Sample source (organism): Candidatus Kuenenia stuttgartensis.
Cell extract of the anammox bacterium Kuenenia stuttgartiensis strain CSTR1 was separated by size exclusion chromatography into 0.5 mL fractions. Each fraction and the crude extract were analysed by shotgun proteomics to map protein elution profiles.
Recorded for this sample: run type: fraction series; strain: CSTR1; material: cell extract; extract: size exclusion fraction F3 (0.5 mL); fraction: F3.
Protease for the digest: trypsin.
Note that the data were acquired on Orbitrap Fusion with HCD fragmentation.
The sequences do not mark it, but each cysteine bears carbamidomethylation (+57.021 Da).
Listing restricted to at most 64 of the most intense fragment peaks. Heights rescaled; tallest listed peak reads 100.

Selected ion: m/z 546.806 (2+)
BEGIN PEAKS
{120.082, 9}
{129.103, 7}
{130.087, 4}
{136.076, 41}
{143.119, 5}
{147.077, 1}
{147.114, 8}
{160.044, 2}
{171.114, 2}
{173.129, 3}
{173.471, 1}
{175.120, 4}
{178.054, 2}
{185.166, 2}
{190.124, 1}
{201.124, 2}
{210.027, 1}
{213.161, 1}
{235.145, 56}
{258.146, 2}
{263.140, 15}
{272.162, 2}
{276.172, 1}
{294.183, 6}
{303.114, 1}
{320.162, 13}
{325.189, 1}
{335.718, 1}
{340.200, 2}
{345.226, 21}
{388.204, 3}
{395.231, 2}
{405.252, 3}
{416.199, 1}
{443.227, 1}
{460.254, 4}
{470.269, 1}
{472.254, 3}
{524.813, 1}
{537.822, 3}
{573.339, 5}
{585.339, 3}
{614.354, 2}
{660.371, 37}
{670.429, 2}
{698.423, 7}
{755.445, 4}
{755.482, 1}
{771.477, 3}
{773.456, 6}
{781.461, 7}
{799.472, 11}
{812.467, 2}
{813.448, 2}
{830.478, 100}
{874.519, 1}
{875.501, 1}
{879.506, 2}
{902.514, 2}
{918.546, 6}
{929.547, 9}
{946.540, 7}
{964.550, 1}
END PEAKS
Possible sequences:
  YVGISLDGLR [99%]
Chemical formula: C49H81N13O15
Calculated monoisotopic mass: 1091.5975 Da
Share of listed intensity explained: 72%
Bond coverage: 8 of 9
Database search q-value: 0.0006
Organism: Kuenenia stuttgartiensis
Cleavage: one end was not made by the enzyme
Marked peaks: 830.478 (y8+), 235.145 (a2+), 136.076 (Imm-Y), 660.371 (y6+), 345.226 (y3+), 263.140 (b2+), 320.162 (b3+), 929.547 (y9+), 773.456 (y7+), 143.119 (internal GI-CO), 573.339 (y5+), 175.120 (y1+), 460.254 (y4+), 755.445 (y7-H2O+), 173.129 (internal IS-CO), 201.124 (internal IS), 171.114 (internal GI), 813.448 (y8-NH3+), 812.467 (y8-H2O+), 258.146 (internal GIS), 443.227 (y4-NH3+)